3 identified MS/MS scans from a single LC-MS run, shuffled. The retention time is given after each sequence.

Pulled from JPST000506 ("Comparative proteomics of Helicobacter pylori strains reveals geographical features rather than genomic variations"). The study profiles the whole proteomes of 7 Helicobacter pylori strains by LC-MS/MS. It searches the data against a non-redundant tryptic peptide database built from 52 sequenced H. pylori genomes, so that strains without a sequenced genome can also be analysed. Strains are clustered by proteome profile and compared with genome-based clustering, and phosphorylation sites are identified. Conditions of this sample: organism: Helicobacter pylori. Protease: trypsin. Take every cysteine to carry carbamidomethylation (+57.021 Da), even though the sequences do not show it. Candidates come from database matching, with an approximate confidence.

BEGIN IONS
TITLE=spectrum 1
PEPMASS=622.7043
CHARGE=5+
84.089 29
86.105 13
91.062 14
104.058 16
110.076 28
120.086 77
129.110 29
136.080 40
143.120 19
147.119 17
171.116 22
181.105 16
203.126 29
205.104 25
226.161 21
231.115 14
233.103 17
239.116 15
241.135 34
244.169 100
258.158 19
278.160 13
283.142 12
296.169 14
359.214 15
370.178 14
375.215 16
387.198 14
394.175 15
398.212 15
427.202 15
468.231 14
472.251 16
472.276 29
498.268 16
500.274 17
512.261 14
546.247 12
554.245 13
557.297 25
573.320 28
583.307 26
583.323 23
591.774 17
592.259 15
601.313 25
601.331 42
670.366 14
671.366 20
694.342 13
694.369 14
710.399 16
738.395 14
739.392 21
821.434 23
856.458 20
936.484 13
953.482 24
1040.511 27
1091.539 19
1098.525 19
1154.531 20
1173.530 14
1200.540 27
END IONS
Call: TREITHTNSCYFTMVAVENGKPTPMPK - 99%
Assignments:
m/z 244.169: y2
m/z 601.331: b5
m/z 241.135: b2-NH3
m/z 203.126: internal-MV-CO
m/z 573.320: y5
m/z 1200.540: b10
m/z 1040.511: b9
m/z 953.482: b8
m/z 821.434: b7-H2O
m/z 583.323: b5-H2O
m/z 171.116: internal-VA
m/z 143.120: internal-VA-CO
m/z 1098.525: y10
m/z 258.158: b2
m/z 591.774: b10-H2O^2+
m/z 500.274: b4
m/z 472.251: y4
m/z 710.399: a6
m/z 375.215: y3
m/z 359.214: a3
m/z 239.116: internal-TH
m/z 427.202: internal-PTPM
m/z 592.259: b10-NH3^2+
m/z 468.231: b8-H2O^2+
m/z 387.198: b3
m/z 231.115: internal-MV
m/z 370.178: b3-NH3
m/z 512.261: b9-NH3^2+
m/z 670.366: y6
m/z 738.395: b6
m/z 278.160: y5-H2O^2+
m/z 936.484: b8-NH3
RT (min): 46.4

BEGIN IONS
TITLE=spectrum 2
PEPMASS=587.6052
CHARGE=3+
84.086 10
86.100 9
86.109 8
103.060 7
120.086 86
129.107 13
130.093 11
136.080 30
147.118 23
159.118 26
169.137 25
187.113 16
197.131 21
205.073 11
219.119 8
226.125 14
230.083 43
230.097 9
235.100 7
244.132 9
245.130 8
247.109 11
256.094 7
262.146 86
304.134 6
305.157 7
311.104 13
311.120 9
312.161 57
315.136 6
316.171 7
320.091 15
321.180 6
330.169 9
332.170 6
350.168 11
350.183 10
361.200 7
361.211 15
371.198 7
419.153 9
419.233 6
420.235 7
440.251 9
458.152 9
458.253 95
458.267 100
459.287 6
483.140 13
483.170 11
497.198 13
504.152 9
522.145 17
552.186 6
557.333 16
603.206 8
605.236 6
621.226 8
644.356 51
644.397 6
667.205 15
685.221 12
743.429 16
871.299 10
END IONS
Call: SVYM[Oxidation]GDSDFVSVPVDK - 99%
Assignments:
m/z 458.267: y4
m/z 262.146: y2
m/z 312.161: internal-PVD
m/z 644.356: y6
m/z 159.118: a2
m/z 147.118: y1
m/z 743.429: y7
m/z 187.113: b2
m/z 557.333: y5
m/z 320.091: internal-M[Oxidation]GD
m/z 361.211: y3
m/z 497.198: b4
m/z 350.168: b3
m/z 871.299: b8
m/z 244.132: y2-H2O
m/z 440.251: y4-H2O
m/z 332.170: b3-H2O
RT (min): 48.9

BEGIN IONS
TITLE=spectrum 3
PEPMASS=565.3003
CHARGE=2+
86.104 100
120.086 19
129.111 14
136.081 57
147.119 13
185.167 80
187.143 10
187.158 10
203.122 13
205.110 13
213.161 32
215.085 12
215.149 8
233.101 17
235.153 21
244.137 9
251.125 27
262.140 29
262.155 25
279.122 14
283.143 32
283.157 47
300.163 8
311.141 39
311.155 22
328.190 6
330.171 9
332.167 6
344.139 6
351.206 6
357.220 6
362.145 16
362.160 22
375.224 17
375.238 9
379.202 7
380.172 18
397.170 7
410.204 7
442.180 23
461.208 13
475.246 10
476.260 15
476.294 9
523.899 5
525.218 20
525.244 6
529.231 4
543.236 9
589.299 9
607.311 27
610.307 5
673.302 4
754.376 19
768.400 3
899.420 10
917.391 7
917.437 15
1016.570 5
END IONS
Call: IVYFMTIDK - 99%
Assignments:
m/z 185.167: a2
m/z 213.161: b2
m/z 262.140: y2
m/z 607.311: y5
m/z 442.180: internal-YFM
m/z 754.376: y6
m/z 375.224: y3
m/z 476.260: y4
m/z 917.437: y7
m/z 461.208: internal-MTID
m/z 899.420: y7-H2O
m/z 330.171: internal-TID
m/z 589.299: y5-H2O
m/z 410.204: internal-VYF
m/z 357.220: y3-H2O
RT (min): 88.3